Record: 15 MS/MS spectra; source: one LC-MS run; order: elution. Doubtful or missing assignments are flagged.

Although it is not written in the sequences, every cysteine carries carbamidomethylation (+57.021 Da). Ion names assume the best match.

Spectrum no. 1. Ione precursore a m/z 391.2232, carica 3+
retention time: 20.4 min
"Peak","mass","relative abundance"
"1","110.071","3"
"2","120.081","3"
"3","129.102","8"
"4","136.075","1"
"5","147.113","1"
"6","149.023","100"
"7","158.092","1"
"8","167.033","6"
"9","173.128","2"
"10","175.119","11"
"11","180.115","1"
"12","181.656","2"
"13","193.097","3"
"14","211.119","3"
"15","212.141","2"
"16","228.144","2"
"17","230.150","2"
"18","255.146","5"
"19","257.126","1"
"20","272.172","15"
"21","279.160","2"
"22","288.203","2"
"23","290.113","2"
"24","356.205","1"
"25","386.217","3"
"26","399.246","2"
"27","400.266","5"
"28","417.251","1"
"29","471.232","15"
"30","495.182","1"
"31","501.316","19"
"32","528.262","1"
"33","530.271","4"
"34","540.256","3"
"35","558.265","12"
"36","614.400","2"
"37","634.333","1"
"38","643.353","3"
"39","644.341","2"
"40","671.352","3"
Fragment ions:
175.119	y1
272.172	y2
400.266	y3
501.316	y4
614.400	y5
228.144	b2
356.205	b3
471.232	b4
558.265	b5
671.352	b6
158.092	y1-NH3
255.146	y2-NH3
211.119	b2-NH3
540.256	b5-H2O
530.271	a5
643.353	a6
Candidate: ARQDSLTKPR (0.99)
Precursor mass error: +0.7 ppm; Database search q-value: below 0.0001; Neutral mass: 1170.648 Da

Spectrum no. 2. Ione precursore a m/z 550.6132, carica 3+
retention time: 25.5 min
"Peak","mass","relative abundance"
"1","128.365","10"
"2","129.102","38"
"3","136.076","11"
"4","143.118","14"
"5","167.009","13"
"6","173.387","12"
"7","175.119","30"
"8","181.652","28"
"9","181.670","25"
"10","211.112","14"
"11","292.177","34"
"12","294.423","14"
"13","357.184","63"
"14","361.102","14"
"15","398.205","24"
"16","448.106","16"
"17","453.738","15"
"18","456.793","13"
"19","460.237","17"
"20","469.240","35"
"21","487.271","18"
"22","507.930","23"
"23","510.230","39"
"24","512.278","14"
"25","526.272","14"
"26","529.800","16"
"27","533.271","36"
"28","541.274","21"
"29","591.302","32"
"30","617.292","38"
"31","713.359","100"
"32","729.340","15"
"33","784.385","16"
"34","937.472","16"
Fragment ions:
175.119	y1
487.271	y4
713.359	y6
357.184	y6^2
784.385	y7
591.302	y11^2
507.930	y14^3
469.240	b5
526.272	b6
937.472	b10
460.237	b10-H2O^2
398.205	internal-GPDK
Candidate: AGPDKGPDKAPENPTR (0.90)
Precursor mass error: +0.5 ppm; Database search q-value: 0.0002; Neutral mass: 1648.818 Da

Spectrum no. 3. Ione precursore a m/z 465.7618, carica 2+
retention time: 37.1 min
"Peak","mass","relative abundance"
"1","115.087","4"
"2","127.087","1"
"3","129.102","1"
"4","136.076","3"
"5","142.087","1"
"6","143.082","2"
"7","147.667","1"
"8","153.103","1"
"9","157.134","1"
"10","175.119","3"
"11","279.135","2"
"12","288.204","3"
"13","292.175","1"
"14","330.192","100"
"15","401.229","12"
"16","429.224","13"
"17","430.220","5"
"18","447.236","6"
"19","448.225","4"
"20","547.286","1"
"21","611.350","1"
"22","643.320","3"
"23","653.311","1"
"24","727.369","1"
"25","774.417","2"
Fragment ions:
175.119	y1
288.204	y2
611.350	y5
774.417	y6
643.320	b5
292.175	a2
136.076	Y immonium
Candidate: RYPPELR (0.90)
Precursor mass error: +0.8 ppm; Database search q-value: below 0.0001; Neutral mass: 929.509 Da

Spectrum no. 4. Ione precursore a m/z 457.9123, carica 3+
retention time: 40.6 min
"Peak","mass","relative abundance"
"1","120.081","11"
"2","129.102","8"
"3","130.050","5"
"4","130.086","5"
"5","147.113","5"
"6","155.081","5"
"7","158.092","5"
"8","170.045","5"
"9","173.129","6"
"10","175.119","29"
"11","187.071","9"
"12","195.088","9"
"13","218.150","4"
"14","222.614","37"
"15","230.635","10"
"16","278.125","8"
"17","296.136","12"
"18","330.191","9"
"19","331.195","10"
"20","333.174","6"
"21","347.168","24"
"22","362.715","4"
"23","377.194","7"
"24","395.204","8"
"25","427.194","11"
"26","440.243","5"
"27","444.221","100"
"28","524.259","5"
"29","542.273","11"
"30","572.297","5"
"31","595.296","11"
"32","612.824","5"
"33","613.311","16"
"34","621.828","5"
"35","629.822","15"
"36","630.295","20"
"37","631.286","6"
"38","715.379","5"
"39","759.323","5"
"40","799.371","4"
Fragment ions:
147.113	y1
218.150	y2
629.822	y12^2
542.273	b10^2
613.311	b12^2
129.102	y1-H2O
130.086	y1-NH3
Candidate: LGQDREALEAAAK (0.90)
Precursor mass error: -0.2 ppm; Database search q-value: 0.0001; Neutral mass: 1370.715 Da
Another precursor seems to contribute: GHTVFAEGEPGDR (3+), giving y1 175.119, b2 195.088, b3 296.136, y3 347.168, b4 395.204, y4 444.221, y7 759.323, b8 799.371

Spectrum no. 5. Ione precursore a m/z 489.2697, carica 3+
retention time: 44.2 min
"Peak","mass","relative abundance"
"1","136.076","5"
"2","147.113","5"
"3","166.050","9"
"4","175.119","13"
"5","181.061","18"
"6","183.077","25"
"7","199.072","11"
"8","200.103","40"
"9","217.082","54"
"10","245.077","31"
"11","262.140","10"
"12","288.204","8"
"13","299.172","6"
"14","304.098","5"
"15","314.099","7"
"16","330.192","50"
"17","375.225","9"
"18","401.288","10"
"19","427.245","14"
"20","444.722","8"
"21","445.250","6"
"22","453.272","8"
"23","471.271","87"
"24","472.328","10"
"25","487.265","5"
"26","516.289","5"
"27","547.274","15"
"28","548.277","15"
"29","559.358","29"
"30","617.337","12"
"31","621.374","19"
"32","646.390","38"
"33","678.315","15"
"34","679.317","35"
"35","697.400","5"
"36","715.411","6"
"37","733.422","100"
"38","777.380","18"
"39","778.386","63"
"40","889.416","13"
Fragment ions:
175.119	y1
445.250	y4
516.289	y5
617.337	y6
621.374	b7
427.245	y4-H2O
Candidate: KGPVAPAPMTAAQAR (0.90)
Precursor mass error: +0.1 ppm; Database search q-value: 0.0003; Neutral mass: 1464.787 Da
Another precursor seems to contribute: AQVMGDLDK (2+), giving y1 147.113, b2 200.103, y2 262.140, b3 299.172, y3 375.225, y5 547.274, y6 678.315, y7 777.380

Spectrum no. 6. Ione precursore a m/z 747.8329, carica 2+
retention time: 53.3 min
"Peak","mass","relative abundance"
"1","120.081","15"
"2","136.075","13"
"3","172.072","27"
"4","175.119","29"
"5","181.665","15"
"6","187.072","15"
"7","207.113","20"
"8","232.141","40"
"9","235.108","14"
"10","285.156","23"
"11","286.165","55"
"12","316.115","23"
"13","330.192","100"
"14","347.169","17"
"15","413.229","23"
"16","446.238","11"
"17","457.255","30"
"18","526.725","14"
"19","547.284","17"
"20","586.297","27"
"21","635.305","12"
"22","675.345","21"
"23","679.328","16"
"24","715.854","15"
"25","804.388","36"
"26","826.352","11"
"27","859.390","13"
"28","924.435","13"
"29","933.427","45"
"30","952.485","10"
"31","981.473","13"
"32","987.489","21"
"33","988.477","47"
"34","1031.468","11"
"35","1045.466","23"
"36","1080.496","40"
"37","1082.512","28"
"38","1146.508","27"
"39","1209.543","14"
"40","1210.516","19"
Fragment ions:
175.119	y1
826.352	y6
526.725	y8^2
1210.516	y10
172.072	b2
285.156	b3
1045.466	y9-CH4SO
1146.508	y10-CH4SO
Candidate: NGITGPELM[+15.9949]DEM[+15.9949]R (0.90)
Precursor mass error: +1.5 ppm; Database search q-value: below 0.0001; Neutral mass: 1493.651 Da

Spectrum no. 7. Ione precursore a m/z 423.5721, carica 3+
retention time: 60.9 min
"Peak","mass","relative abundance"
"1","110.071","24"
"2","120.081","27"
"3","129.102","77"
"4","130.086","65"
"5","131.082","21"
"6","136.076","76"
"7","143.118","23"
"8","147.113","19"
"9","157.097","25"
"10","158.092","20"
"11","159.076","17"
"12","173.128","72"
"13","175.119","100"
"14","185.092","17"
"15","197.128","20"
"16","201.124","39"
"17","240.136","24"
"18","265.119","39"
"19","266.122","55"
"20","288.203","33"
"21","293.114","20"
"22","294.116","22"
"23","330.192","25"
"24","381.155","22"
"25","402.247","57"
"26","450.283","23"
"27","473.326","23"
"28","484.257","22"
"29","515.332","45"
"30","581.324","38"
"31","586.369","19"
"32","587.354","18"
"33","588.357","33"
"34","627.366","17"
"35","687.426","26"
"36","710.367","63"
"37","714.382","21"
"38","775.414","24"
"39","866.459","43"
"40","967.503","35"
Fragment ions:
175.119	y1
158.092	y1-NH3
136.076	Y immonium
Candidate: KAQIIVDYYR (0.60); else none of these (0.40)
Neutral mass: 1267.694 Da

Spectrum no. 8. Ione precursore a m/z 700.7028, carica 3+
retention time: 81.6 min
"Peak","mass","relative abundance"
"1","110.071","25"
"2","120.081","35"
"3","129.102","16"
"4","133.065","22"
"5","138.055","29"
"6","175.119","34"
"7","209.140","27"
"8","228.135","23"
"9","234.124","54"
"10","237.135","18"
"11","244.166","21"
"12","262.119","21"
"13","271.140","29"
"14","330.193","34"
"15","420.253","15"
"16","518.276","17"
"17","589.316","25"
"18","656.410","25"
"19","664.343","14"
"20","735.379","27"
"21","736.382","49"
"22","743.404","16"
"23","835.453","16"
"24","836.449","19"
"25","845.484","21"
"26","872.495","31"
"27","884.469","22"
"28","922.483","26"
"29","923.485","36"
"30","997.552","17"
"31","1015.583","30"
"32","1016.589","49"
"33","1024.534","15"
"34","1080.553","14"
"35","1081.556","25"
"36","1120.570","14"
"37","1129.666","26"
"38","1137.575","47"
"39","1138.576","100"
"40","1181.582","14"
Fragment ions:
175.119	y1
872.495	y9
237.135	b2
664.343	b6
884.469	b17^2
923.485	y18-H2O^2
209.140	a2
228.135	internal-VAG
271.140	internal-GNV
110.071	H immonium
Candidate: HVEAQVIADQHGNVVVAGTR (0.90)
Precursor mass error: -0.3 ppm; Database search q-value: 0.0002; Neutral mass: 2099.087 Da

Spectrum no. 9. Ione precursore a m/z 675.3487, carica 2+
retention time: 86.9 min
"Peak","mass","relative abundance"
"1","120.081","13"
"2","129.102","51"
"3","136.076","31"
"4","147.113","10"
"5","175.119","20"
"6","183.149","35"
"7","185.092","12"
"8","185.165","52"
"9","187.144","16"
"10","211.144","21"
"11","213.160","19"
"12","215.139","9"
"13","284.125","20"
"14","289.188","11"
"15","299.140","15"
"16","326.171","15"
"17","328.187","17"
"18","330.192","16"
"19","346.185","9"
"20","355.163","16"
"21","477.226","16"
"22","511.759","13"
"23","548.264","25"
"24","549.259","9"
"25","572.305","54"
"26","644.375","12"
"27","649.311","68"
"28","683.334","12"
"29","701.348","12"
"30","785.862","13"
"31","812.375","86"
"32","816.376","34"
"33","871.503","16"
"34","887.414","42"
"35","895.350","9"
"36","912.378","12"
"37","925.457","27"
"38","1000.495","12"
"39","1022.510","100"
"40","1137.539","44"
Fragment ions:
175.119	y1
346.185	y3
477.226	y4
548.264	y5
649.311	y6
812.375	y7
925.457	y8
1022.510	y9
511.759	y9^2
1137.539	y10
213.160	b2
328.187	b3
185.165	a2
183.149	internal-PL-CO
211.144	internal-PL
326.171	internal-LDP
136.076	Y immonium
Candidate: VLDPLYTAMGNR (0.99)
Precursor mass error: +1.4 ppm; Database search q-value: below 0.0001; Neutral mass: 1348.683 Da
Another precursor seems to contribute: YYAENAEALLADEPADAAK (3+), giving y1 147.113, y3 289.188, y6 572.305, y7 701.348, y8 816.376, y9 887.414, b8 912.378, y10 1000.495

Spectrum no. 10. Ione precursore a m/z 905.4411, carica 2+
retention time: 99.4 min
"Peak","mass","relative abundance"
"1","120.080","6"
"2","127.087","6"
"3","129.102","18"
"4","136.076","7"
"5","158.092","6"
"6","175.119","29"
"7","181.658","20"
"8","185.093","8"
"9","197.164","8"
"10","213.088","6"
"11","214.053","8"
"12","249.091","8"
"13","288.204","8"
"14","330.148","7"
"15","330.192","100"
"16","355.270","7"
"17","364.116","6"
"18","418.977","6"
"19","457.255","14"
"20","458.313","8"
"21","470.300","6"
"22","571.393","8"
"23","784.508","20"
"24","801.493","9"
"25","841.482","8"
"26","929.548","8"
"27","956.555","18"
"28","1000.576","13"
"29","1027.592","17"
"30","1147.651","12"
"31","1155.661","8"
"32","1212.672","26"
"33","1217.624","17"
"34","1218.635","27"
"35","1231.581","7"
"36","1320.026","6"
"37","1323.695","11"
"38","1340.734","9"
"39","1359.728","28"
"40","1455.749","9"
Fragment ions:
175.119	y1
288.204	y2
458.313	y4
801.493	y7
929.548	y8
1000.576	y9
1147.651	y10
1359.728	y12
249.091	b2
364.116	b3
158.092	y1-NH3
185.093	b2-CH4SO
120.080	F immonium
Candidate: TM[+15.9949]DSPDFAQTIEVAIR (0.98)
Precursor mass error: +3.4 ppm; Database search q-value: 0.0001; Neutral mass: 1808.868 Da
Another precursor seems to contribute: KLLDQGQAGDNVGLLLR (2+), giving b3 355.270, b4 470.300, y5 571.393, y7 784.508, y9 956.555, y10 1027.592, y12 1212.672, y13 1340.734, y14 1455.749

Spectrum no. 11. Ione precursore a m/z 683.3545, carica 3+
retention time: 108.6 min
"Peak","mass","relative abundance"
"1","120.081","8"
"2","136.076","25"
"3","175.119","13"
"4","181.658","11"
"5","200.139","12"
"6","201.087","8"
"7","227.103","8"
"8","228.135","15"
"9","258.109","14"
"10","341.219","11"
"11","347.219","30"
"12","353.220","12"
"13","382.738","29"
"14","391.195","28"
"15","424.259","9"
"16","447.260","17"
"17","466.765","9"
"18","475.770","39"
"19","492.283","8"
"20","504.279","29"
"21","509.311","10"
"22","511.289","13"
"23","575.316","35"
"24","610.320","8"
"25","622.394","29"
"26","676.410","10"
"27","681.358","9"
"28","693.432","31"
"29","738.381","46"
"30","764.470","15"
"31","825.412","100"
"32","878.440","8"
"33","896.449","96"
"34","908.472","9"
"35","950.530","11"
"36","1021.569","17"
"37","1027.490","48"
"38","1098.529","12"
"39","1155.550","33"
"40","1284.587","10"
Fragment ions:
175.119	y1
391.195	y3
504.279	y4
575.316	y5
738.381	y6
825.412	y7
896.449	y8
1027.490	y9
1098.529	y10
1155.550	y11
1284.587	y12
228.135	b2
341.219	b3
509.311	b5
622.394	b6
693.432	b7
764.470	b8
950.530	b10
1021.569	b11
878.440	y8-H2O
492.283	b5-NH3
676.410	b7-NH3
200.139	a2
201.087	internal-AE
258.109	internal-AEG
353.220	internal-PALA
424.259	internal-PALAA
136.076	Y immonium
Candidate: QVLPALAAEGAMASYALSER (0.99)
Precursor mass error: +0.4 ppm; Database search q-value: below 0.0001; Neutral mass: 2047.042 Da

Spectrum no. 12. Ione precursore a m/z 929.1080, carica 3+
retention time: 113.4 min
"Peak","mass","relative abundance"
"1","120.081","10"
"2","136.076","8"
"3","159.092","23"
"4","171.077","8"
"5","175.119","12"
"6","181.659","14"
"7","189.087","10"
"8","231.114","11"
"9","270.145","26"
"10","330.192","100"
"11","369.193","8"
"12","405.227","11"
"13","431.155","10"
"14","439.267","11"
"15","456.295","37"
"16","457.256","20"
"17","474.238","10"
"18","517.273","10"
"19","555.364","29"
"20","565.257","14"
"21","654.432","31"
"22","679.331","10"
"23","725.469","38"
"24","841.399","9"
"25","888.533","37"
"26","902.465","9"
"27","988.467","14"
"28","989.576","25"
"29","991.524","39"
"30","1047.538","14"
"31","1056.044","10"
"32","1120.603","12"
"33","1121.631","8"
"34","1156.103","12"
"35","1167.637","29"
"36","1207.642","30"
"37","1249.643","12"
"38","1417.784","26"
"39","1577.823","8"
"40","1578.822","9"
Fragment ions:
841.399	y7
988.467	y8
902.465	y16^2
431.155	b4-NH3
120.081	F immonium
136.076	Y immonium
Candidate: QFDGVGNYTFGLAEQAVFHEVDVDK (0.60); else none of these (0.40)
Neutral mass: 2784.302 Da
Another precursor seems to contribute: TSVWTVEPGHICPISMTYAVVPALR (3+), giving y1 175.119, b2 189.087, y4 456.295, b4 474.238, y5 555.364, y6 654.432, y7 725.469, y8 888.533, y9 989.576, y13 1417.784, y14 1577.823

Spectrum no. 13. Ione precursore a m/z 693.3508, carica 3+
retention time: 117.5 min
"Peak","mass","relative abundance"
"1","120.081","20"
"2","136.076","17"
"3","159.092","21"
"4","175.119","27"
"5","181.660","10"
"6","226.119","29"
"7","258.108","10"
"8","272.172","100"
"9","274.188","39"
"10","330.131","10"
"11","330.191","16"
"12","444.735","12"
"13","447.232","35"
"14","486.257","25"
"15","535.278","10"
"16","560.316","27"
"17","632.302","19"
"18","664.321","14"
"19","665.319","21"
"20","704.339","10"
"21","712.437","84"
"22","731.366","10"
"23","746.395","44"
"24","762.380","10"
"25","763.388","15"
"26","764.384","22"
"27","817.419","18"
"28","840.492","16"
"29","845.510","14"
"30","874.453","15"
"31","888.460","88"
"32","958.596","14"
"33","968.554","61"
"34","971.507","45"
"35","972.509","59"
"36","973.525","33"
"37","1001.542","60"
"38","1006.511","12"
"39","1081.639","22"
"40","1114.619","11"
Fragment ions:
175.119	y1
447.232	y4
560.316	y5
746.395	y6
874.453	y7
971.507	y8
486.257	y8^2
120.081	F immonium
159.092	W immonium
Candidate: WETFLTSELPQWLSANR (0.90)
Precursor mass error: +1.8 ppm; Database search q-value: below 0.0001; Neutral mass: 2077.031 Da

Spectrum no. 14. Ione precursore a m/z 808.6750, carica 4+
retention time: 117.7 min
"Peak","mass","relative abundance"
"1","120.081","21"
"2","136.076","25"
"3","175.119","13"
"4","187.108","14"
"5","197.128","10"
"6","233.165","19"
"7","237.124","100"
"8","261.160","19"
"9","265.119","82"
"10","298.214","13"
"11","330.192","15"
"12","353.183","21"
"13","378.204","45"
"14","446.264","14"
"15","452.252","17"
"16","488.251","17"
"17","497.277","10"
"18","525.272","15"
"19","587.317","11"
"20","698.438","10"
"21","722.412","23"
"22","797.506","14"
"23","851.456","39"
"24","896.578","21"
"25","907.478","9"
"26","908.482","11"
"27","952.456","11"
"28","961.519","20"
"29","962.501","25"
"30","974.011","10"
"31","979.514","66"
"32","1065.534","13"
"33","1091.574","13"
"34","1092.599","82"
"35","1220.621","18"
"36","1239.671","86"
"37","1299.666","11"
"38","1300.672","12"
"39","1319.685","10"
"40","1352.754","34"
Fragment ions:
175.119	y1
488.251	y4
587.317	y5
1299.666	y11
698.438	b6
797.506	b7
896.578	b8
120.081	F immonium
136.076	Y immonium
1300.672	y11 13C
Candidate: LRPALFVVPTDAPGFSYTPIEMELVSPER (0.90)
Precursor mass error: +0.7 ppm; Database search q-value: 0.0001; Neutral mass: 3230.671 Da

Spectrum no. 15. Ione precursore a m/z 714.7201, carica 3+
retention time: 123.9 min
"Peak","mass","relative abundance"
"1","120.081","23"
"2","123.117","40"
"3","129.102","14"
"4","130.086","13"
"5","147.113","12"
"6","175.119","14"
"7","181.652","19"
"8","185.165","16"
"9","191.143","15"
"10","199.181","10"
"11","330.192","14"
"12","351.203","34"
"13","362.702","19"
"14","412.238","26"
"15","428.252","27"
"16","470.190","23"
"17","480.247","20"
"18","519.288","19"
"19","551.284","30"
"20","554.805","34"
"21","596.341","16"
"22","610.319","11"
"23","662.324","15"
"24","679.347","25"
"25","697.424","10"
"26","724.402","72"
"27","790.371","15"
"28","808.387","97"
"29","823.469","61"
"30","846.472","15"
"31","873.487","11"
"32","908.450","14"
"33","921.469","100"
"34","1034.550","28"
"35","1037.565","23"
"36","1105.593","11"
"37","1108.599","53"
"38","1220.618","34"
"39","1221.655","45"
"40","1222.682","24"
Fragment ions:
147.113	y1
351.203	y3
480.247	y4
551.284	y5
679.347	y6
808.387	y7
921.469	y8
1034.550	y9
1105.593	y10
1220.618	y11
428.252	b4
596.341	b6
724.402	b7
362.702	b7^2
823.469	b8
412.238	b8^2
1037.565	b10
519.288	b10^2
1108.599	b11
554.805	b11^2
129.102	y1-H2O
130.086	y1-NH3
790.371	y7-H2O
610.319	internal-PAQVVD
120.081	F immonium
Candidate: KALDPAQVVDALLEQAEGFK (0.99)
Precursor mass error: +0.8 ppm; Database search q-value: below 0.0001; Neutral mass: 2141.138 Da

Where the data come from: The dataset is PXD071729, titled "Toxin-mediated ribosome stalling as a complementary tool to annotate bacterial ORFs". The sample material stems from Mycobacterium tuberculosis H37Rv. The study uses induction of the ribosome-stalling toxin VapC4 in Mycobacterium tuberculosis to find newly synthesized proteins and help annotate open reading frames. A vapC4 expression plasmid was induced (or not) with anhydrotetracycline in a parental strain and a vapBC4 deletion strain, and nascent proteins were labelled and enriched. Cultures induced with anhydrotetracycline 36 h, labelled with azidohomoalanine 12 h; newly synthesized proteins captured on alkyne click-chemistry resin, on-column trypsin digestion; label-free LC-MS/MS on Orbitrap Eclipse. Digested with trypsin. Data acquired on Orbitrap Eclipse.